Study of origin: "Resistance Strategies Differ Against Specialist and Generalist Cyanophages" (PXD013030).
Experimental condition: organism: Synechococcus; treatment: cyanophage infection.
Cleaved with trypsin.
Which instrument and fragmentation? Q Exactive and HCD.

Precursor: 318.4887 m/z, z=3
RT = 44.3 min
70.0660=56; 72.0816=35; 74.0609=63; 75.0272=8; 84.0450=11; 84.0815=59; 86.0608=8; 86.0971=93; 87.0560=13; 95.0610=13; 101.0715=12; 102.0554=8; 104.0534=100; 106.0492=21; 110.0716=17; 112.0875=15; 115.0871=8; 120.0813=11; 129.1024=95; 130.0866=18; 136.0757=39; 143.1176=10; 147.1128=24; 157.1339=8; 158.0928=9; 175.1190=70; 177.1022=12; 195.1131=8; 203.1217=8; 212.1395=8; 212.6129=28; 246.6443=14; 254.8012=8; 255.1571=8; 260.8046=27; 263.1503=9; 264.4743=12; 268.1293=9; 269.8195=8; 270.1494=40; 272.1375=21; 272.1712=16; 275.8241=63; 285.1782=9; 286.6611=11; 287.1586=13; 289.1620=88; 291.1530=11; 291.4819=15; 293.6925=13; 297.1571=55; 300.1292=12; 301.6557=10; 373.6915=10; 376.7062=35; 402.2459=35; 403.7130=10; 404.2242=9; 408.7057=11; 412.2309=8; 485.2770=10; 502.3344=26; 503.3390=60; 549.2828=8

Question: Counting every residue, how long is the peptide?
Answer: The peptide has 7 residues.

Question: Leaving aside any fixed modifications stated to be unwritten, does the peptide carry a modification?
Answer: Yes, namely oxidation on M1 and oxidation on M4.

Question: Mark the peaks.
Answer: y_1 (175.1190), y_2 (289.1620), y_3 (402.2459), y_4 (549.2828), y_6^2+ (403.7130), y_1-NH3 (158.0928), y_2-NH3 (272.1375), b_2-CH4SO (212.1395), p-CH4SO^3+ (297.1571), imm(E-H2O) (84.0450), imm(K-NH3) (84.0815), imm(L/I) (86.0971), imm(N) (87.0560), imm(E) (102.0554), imm(M) (104.0534), imm(R-NH3) (112.0875)

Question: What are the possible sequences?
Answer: {"M(ox)KEM(ox)LNR": "98%"}

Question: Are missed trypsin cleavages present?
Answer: Yes; the enzyme missed 1, after K2.

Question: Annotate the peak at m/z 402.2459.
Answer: The ion y_3 accounts for m/z 402.2459: the last 3 residues (LNR), charge 1+.